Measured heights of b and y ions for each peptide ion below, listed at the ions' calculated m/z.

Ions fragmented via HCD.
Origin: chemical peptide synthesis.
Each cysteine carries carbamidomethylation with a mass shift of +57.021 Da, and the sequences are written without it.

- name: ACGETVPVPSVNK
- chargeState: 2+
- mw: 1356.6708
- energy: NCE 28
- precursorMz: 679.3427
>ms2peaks
m/z=147.113 | relInt=9 | assignment=y1
m/z=232.075 | relInt=20 | assignment=b2
m/z=261.156 | relInt=6 | assignment=y2
m/z=289.096 | relInt=3 | assignment=b3
m/z=418.139 | relInt=10 | assignment=b4
m/z=519.187 | relInt=5 | assignment=b5
m/z=544.309 | relInt=55 | assignment=y5
m/z=618.255 | relInt=15 | assignment=b6
m/z=740.430 | relInt=100 | assignment=y7
m/z=839.499 | relInt=12 | assignment=y8
m/z=940.546 | relInt=11 | assignment=y9
m/z=1126.610 | relInt=24 | assignment=y11
//

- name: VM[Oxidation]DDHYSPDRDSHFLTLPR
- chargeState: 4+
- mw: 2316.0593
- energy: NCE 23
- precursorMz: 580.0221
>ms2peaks
m/z=247.111 | relInt=5 | assignment=b2
m/z=272.172 | relInt=28 | assignment=y2
m/z=373.732 | relInt=14 | assignment=y6(2+)
m/z=385.256 | relInt=6 | assignment=y3
m/z=389.147 | relInt=4 | assignment=b6(2+)
m/z=414.563 | relInt=5 | assignment=y10(3+)
m/z=432.663 | relInt=7 | assignment=b7(2+)
m/z=485.256 | relInt=4 | assignment=y12(3+)
m/z=485.777 | relInt=50 | assignment=y8(2+)
m/z=486.303 | relInt=83 | assignment=y4
m/z=524.544 | relInt=22 | assignment=b13(3+)
m/z=568.622 | relInt=14 | assignment=y14(3+)
m/z=599.388 | relInt=51 | assignment=y5
m/z=611.262 | relInt=41 | assignment=b15(3+)
m/z=614.308 | relInt=21 | assignment=y15(3+)
m/z=644.944 | relInt=5 | assignment=b16(3+)
m/z=652.650 | relInt=12 | assignment=y16(3+)
m/z=674.267 | relInt=51 | assignment=b11(2+)
m/z=690.992 | relInt=100 | assignment=y17(3+)
m/z=727.381 | relInt=18 | assignment=y12(2+)
m/z=740.004 | relInt=67 | assignment=y18(3+)
m/z=746.456 | relInt=14 | assignment=y6
m/z=770.897 | relInt=14 | assignment=y13(2+)
m/z=786.313 | relInt=75 | assignment=b13(2+)
m/z=859.847 | relInt=14 | assignment=b14(2+)
//

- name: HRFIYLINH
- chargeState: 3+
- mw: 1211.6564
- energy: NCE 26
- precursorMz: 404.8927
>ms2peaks
m/z=147.587 | relInt=5 | assignment=b2(2+)
m/z=156.077 | relInt=100 | assignment=y1
m/z=221.121 | relInt=16 | assignment=b3(2+)
m/z=248.648 | relInt=5 | assignment=y4(2+)
m/z=270.120 | relInt=29 | assignment=y2
m/z=277.664 | relInt=27 | assignment=b4(2+)
m/z=294.167 | relInt=7 | assignment=b2
m/z=330.179 | relInt=5 | assignment=y5(2+)
m/z=359.195 | relInt=43 | assignment=b5(2+)
m/z=383.204 | relInt=34 | assignment=y3
m/z=415.737 | relInt=35 | assignment=b6(2+)
m/z=441.236 | relInt=10 | assignment=b3
m/z=472.279 | relInt=17 | assignment=b7(2+)
m/z=496.288 | relInt=35 | assignment=y4
m/z=529.301 | relInt=16 | assignment=b8(2+)
m/z=538.306 | relInt=13 | assignment=y8(2+)
m/z=554.320 | relInt=39 | assignment=b4
m/z=659.351 | relInt=22 | assignment=y5
m/z=717.383 | relInt=35 | assignment=b5
m/z=830.467 | relInt=33 | assignment=b6
m/z=943.551 | relInt=8 | assignment=b7
//